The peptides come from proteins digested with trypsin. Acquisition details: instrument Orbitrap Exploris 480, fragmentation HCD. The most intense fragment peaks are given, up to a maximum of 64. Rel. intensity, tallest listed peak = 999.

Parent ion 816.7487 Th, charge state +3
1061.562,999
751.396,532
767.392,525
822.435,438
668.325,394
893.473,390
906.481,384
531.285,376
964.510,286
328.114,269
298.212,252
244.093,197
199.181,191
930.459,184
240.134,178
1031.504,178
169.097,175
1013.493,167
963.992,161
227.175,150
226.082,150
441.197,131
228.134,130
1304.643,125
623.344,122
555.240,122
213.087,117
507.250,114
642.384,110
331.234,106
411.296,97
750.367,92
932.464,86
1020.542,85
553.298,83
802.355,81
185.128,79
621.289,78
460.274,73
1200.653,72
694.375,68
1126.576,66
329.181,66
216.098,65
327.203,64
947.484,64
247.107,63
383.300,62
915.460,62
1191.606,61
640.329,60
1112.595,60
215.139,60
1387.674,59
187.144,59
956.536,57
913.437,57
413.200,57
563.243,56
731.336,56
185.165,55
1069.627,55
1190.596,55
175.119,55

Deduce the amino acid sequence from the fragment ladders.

Neutral precursor mass: 2447.224 Da, from m/z 816.7487 at charge 3+.

y ions in order from the C-terminus, measured from water plus a proton (19.018):
y? 331.234: +312.216 = possibly R + R
y? 460.274: +129.040 = E
y? 623.344: +163.070 = Y
y? 694.375: +71.031 = A
y? 751.396: +57.021 = G
y? 822.435: +71.039 = A
y? 893.473: +71.038 = A
y? 964.510: +71.037 = A
y? 1061.562: +97.052 = P
y? 1190.596: +129.034 = E
y? 1304.643: +114.047 = N
End of the y ladder to MH+: 1143.59 = a gap of unknown composition

From a start of one proton (1.007), the b ions read from the N-terminal end:
b2 213.087: +212.080 = perhaps D + P (order unknown)
b3 328.114: +115.027 = D
b4 441.197: +113.083 = L/I
b5 555.240: +114.043 = N
b6 668.325: +113.085 = L/I
b7 767.392: +99.067 = V
b8 930.459: +163.067 = Y
b9 1031.504: +101.045 = T
b? 1387.674: +356.170 = a gap of unknown composition

The complement of y 1304.643 lies 113.09 from b 1031.504: L/I

From these steps alone: (212.080 Da)DLNLVYTLNEPAAAGAYE(312.216 Da). Leu and Ile weigh the same, so both are written L.

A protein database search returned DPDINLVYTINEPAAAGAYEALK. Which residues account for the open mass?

212.080: DP, 212.080 by calculation
312.216: ALK, 312.216 by calculation
Calculated mass 2447.222 Da; observed 2447.224 Da.

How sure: high, 99%
Fragment annotation: y3 331.234; y4 460.274; y5 623.344; y6 694.375; y7 751.396; y8 822.435; y9 893.473; y10 964.510; y11 1061.562; y11^2 531.285; y12 1190.596; y13 1304.643; b2 213.087; b3 328.114; b4 441.197; b5 555.240; b6 668.325; b7 767.392; b8 930.459; b9 1031.504; b12 1387.674; b7-NH3 750.367; b8-NH3 913.437; b9-H2O 1013.493; b10-H2O 1126.576; a4 413.200; a6 640.329; internal PA 169.097; internal AL 185.128; internal TI-CO 187.144; internal TI 215.139; internal NE-CO 216.098; internal NE-H2O 226.082; internal IN 228.134; internal PAA 240.134; internal NE 244.093; internal NLV 327.203; internal TIN 329.181; internal PDINL 553.298; y12 13C 1191.606
Apparently also in the isolation window: IIALIDPASGGELMIEGKPVDIAK [z=3] - b2 227.175; b3 298.212; b4 411.296; y6 642.384; y9 956.536; y10 1069.627